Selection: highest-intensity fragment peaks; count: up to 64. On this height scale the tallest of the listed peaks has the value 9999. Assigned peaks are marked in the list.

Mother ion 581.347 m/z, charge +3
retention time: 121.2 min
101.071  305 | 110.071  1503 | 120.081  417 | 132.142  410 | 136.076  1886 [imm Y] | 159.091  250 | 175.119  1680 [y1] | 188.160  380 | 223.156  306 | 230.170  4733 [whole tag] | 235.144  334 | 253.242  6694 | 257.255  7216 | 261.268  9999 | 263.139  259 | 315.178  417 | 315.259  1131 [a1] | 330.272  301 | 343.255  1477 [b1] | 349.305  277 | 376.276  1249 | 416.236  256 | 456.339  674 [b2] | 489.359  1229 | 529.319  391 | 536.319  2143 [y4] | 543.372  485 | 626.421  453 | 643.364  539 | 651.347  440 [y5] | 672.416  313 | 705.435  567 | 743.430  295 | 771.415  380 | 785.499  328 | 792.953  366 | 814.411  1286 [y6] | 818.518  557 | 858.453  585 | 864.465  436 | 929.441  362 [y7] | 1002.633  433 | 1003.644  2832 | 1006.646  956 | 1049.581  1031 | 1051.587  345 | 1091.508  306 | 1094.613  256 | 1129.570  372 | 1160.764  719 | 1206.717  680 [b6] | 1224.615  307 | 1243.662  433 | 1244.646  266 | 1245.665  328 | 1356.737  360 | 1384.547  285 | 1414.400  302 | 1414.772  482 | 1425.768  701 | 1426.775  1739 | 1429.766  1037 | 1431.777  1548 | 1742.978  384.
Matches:
#1 (tmt)-IIK(tmt)DYDVYVR (firm)
PTMs: a TMT 6/10/11-plex tag on the N-terminus and a TMT 6/10/11-plex tag on K3
Calculated monoisotopic mass: 1741.0180 Da
Cleavages seen: 7 of 9
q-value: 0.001
Source protein: choline-phosphate cytidylyltransferase (MGAL_10B026446, A0A8B6HI88)
Species: Mytilus galloprovincialis
Observed mass: 1741.019 Da
Stretches of unproven order: V7-V9

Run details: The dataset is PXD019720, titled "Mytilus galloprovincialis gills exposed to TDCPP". Organism of origin: Mytilus galloprovincialis. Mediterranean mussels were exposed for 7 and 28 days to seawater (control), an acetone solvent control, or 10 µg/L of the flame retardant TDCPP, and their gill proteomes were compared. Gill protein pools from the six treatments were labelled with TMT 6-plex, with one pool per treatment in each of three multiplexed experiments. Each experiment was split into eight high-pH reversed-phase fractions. Conditions of this sample: run type: fraction series; material: gills; mixed conditions: control, solvent control (acetone) and TDCPP 10 µg/L at 7 and 28 days; extract: high pH reversed-phase peptide fraction; fraction: fraction 6. The digest was prepared with trypsin. Note that the instrument was LTQ Orbitrap Elite.